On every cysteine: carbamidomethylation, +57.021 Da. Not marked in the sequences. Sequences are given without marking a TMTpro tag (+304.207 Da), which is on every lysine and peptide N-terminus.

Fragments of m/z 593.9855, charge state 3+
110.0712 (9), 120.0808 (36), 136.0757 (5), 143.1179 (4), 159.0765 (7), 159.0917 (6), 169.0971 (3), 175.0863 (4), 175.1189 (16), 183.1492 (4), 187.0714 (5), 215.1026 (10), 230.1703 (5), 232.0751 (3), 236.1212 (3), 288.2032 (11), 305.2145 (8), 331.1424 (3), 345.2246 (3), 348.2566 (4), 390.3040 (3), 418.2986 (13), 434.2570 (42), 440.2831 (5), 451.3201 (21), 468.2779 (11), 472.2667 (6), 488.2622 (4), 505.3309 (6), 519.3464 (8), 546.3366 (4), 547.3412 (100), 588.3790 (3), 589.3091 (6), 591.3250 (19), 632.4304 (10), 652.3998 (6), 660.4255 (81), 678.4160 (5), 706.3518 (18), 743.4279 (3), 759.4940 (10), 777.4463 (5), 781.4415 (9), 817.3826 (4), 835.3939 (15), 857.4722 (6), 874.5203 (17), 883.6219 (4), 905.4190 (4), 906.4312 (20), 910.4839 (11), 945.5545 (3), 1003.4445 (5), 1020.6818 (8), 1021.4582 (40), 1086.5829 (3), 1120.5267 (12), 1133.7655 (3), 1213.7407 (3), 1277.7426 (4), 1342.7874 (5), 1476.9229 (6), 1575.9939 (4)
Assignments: y1 at 175.1189, y2 at 288.2032, y4 at 591.3250, y5 at 706.3518, y6 at 835.3939, y7 at 906.4312, y8 at 1021.4582, y9 at 1120.5267, b1 at 434.2570, b2 at 547.3412, b3 at 660.4255, b4 at 759.4940, b5 at 874.5203, b6 at 945.5545, y3-H2O at 472.2667, y6-H2O at 817.3826, y8-H2O at 1003.4445, a2 at 519.3464, a3 at 632.4304, internal-DA-CO at 159.0765, internal-DA at 187.0714, internal-VD at 215.1026, immonium W at 159.0917, whole tag at 305.2145
Peptide call: ELIVDAEDTW(ox)IR (prob. 0.75)

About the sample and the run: Derived from Rattus norvegicus. Conditions of this sample: material: hippocampus; time: young adult (8 weeks old at start); tmt mix: ethanol gavage and water gavage rats; fraction: 16. The digest was prepared with trypsin. MS used: Q Exactive HF.